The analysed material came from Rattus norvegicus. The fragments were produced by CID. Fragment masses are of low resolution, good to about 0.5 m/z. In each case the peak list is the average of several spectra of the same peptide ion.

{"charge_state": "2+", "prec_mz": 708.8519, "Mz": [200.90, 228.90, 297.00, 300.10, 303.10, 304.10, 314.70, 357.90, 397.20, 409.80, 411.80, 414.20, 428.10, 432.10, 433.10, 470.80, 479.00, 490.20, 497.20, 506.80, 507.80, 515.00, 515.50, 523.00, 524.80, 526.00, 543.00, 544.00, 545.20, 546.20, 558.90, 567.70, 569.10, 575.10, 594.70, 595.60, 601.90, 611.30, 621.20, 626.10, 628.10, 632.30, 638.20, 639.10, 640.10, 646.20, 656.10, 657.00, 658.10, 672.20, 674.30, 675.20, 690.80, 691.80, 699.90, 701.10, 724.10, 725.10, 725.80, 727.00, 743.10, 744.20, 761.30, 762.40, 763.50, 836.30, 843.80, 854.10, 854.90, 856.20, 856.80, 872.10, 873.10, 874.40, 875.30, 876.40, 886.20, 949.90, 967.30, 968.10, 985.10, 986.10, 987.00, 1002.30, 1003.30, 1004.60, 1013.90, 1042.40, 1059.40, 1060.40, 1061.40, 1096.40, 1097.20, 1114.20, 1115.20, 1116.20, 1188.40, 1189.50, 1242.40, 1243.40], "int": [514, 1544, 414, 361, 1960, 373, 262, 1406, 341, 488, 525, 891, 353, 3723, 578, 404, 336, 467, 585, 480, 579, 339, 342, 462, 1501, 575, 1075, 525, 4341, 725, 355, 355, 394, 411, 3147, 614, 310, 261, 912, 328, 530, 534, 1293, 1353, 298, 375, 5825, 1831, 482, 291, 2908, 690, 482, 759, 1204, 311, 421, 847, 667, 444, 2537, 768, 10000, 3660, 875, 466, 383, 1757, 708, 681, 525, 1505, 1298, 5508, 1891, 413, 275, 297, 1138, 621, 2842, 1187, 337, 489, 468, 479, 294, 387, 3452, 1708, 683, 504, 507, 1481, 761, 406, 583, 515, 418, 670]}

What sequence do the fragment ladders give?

The neutral mass of the precursor (m/z 708.8519, 2+) is 1415.689 Da.

y-ion ladder, read starting at the C-terminus, from H2O plus a proton (19.018):
y2 303.10: +284.08 = a gap that may be F + H, or H + M(+15.99), or K/Q + R (this step gives no order)
y3 432.10: +129.00 = E
y4 545.20: +113.10 = L/I
y5 674.30: +129.10 = E
y6 761.30: +87.00 = S
y7 874.40: +113.10 = L/I
y8 1002.30: +127.90 = K/Q
y9 1059.40: +57.10 = G
y10 1188.40: +129.00 = E
MH+ - last y ion: 228.30 = a gap that may be D + L/I, or E + V, or M + P, or N + N (this step gives no order)

Start at 1.007 (a proton) and follow the b series from the N-terminus:
b2 228.90: +227.89 = a gap that may be D + L/I, or E + V, or M + P, or N + N (this step gives no order)
b3 357.90: +129.00 = E
b5 543.00: +185.10 = a gap that may be A + N, or G + K/Q (this step gives no order)
b6 656.10: +113.10 = L/I
b7 743.10: +87.00 = S
b8 872.10: +129.00 = E
b10 1114.20: +242.10 = a gap that may be E + L/I, or K/Q + N (this step gives no order)
b11 1242.40: +128.20 = K/Q
Subtract the last b ion from the whole peptide (MH+, less water): 156.29 = R

Partial sequence: <227.89>EG(K/Q)LSELE(K/Q)R. L is written for L/I.

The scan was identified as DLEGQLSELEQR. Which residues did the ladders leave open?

- DL: calculated 228.111, observed 227.89
The peptide's calculated mass is 1415.689 Da.

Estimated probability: 99%
Peaks accounted for:
200.90 a2
228.90 b2
303.10 y2
357.90 b3
432.10 y3
433.10 y3 M+1
515.00 a5
543.00 b5
544.00 b5 M+1
545.20 y4
546.20 y4 M+1
594.70 y10 2+
638.20 b6-H2O
639.10 b6-NH3
640.10 b6-NH3 M+1
656.10 b6
657.00 b6 M+1
674.30 y5
675.20 y5 M+1
699.90 prec-H2O 2+
725.10 b7-H2O
743.10 b7
761.30 y6
762.40 y6 M+1
854.10 b8-H2O
854.90 b8-H2O M+1
856.20 y7-H2O
872.10 b8
874.40 y7
875.30 y7 M+1
967.30 b9-H2O
1002.30 y8
1042.40 y9-NH3
1059.40 y9
1060.40 y9 M+1
1096.40 b10-H2O
1114.20 b10
1115.20 b10 M+1
1188.40 y10
1189.50 y10 M+1
1242.40 b11